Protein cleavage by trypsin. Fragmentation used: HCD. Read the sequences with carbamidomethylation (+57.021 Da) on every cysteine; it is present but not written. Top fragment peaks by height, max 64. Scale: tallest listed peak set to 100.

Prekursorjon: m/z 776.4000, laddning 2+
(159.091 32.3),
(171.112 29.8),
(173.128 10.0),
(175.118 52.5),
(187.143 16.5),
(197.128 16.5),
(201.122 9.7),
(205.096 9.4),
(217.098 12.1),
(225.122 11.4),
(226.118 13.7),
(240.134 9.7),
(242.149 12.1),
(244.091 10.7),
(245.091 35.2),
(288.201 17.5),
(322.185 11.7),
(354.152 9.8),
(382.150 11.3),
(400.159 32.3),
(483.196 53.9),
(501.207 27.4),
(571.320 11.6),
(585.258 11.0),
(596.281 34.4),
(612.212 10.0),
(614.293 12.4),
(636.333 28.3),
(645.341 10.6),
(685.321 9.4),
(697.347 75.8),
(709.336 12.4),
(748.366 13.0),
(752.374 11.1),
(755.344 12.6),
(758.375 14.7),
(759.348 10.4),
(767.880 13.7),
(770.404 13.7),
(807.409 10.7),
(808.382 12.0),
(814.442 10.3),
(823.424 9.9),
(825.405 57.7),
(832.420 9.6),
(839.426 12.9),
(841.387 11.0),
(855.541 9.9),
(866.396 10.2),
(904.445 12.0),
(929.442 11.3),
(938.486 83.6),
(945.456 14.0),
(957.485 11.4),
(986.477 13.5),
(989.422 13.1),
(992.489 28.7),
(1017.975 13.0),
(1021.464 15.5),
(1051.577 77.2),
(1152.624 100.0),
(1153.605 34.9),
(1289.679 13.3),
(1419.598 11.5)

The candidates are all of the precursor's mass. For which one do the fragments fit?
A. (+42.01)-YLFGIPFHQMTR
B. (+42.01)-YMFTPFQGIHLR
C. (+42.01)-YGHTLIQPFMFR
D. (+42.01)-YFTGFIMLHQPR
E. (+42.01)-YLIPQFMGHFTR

(+42.01)-YGHTLIQPFMFR (C). Matched b and y fragment ions: 2 for A, 2 for B, 12 for C, 1 for D and 3 for E.

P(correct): 90%
Ions assigned:
- 175.118: y1
- 226.118: int. QP
- 242.149: int. IQ
- 245.091: b2-18
- 322.185: y2
- 382.150: b3-18
- 400.159: b3
- 483.196: b4-18
- 501.207: b4
- 596.281: b5-18
- 614.293: b5
- 636.333: y10-18^2
- 645.341: y10^2
- 697.347: y5
- 767.880: p-17^2
- 808.382: y6-17
- 825.405: y6
- 938.486: y7
- 1051.577: y8
- 1152.624: y9
- 1289.679: y10